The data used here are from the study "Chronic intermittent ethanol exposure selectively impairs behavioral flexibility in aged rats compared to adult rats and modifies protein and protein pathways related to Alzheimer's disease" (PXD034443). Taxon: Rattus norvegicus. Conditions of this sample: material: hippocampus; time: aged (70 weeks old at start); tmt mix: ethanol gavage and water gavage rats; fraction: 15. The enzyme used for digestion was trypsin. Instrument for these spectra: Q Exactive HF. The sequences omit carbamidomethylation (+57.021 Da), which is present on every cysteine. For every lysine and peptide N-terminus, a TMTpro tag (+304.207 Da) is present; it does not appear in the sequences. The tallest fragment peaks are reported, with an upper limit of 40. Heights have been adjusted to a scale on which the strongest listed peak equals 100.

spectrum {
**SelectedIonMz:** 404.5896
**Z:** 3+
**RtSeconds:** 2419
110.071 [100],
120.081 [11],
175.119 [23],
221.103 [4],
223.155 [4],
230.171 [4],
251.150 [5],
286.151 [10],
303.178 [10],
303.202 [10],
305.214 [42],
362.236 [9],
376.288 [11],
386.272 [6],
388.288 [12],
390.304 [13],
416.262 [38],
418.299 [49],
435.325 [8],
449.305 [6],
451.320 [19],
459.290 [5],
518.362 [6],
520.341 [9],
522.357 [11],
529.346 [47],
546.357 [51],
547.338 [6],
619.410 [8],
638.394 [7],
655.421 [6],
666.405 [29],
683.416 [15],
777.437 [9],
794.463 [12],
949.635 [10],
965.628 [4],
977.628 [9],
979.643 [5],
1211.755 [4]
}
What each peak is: 110.071 (H immonium), 546.357 (b2), 418.299 (b1), 529.346 (y4), 305.214 (whole tag), 416.262 (y3), 666.405 (y5), 175.119 (y1), 683.416 (b3), 390.304 (a1), 794.463 (y6), 303.178 (y2), 286.151 (y2-NH3), 777.437 (y6-NH3), 518.362 (a2), 655.421 (a3), 251.150 (internal HL), 1211.755 (precursor), 223.155 (internal HL-CO)
Leading candidate: LQHLIQR
Match probability: 0.99
Modifications: only the fixed ones | Precursor error: -0.1 ppm | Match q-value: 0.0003 | Neutral mass: 1210.747 Da | Order not shown by the fragments: none